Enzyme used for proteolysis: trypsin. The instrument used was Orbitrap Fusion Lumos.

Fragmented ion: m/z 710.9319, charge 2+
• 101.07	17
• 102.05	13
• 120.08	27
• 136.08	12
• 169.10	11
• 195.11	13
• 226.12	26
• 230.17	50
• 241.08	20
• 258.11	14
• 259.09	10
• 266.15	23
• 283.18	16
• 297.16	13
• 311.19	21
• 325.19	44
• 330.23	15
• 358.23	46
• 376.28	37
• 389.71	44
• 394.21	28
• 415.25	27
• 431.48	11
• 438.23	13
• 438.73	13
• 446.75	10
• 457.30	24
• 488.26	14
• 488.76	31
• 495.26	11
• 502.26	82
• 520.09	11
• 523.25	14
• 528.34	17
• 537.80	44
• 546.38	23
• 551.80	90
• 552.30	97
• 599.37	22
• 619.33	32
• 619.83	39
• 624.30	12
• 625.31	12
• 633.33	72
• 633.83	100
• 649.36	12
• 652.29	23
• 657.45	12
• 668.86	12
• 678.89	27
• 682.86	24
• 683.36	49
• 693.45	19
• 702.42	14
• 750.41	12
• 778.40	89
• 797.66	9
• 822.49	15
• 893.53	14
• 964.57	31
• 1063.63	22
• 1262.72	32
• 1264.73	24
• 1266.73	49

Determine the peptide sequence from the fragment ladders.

The precursor m/z of 710.9319 at charge 2+ translates to a neutral mass of 1419.849 Da.

y series from the C-terminal end, starting value H2O + H+ (19.018):
y1 376.28: +357.26 = K(+229.16)
y3 546.38: +170.10 = perhaps A + V, or G + L/I (order unknown)
y4 693.45: +147.07 = F
y5 822.49: +129.04 = E
y6 893.53: +71.04 = A
y7 964.57: +71.04 = A
y8 1063.63: +99.06 = V
Taking the last y ion from MH+ leaves 357.23 = Q with the terminal +229.16

b ions: N-terminus first, starting mass one proton (1.007):
b1 358.23: +357.22 = Q with the terminal +229.16
b2 457.30: +99.07 = V
b3 528.34: +71.04 = A
b4 599.37: +71.03 = A

Sequence with mass gaps: [+229.1629]-QVAAEF<170.10>K[+229.1629].

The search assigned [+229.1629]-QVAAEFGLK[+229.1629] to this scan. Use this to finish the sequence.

170.10 = GL (calculated 170.106)
Total: 1419.849 Da calculated, 1419.849 Da from the precursor.

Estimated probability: 0.99
Peaks accounted for: cleaved tag = 230.17, b1 = 358.23, y1 = 376.28, y7 = 964.57, F immonium = 120.08, b2 = 457.30, y3 = 546.38, b4 = 599.37, y8 = 1063.63, y4 = 693.45, b3 = 528.34, Q immonium = 101.07, a1 = 330.23, y5 = 822.49, parent-NH3++ = 702.42, y6 = 893.53, E immonium = 102.05